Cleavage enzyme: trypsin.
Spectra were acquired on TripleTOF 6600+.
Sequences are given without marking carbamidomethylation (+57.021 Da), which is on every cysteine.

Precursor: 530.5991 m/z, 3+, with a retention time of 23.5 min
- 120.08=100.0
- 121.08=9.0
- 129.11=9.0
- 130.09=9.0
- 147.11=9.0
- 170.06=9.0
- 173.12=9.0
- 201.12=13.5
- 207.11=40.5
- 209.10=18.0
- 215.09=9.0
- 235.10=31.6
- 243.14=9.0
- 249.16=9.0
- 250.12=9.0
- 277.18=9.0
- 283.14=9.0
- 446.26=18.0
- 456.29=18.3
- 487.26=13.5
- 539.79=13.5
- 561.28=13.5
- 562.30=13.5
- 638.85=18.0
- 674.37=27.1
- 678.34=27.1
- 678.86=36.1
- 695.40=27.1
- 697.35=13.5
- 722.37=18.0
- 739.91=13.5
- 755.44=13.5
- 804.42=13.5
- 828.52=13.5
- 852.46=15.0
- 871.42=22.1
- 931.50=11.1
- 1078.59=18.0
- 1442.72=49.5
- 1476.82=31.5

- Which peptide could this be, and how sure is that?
  FSNYFKEIDEGIK
Probability: 0.99

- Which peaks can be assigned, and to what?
  147.11 -> y1; 446.26 -> y4; 561.28 -> y5; 674.37 -> y6; 931.50 -> y8; 1078.59 -> y9; 539.79 -> y9²⁺; 678.34 -> y11²⁺; 1442.72 -> y12; 130.09 -> y1-NH3; 207.11 -> a2; 120.08 -> F immonium; 121.08 -> F immonium iso1

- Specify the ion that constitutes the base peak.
  The ion observed at m/z 120.08 is F immonium. It represents the immonium ion of phenylalanine.

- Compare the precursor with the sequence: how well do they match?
  Error -1.2 ppm vs. calculated m/z 530.5997.

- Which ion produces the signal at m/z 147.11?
  m/z 147.11 is labelled y1, which refers to the last residue (K), charge 1+.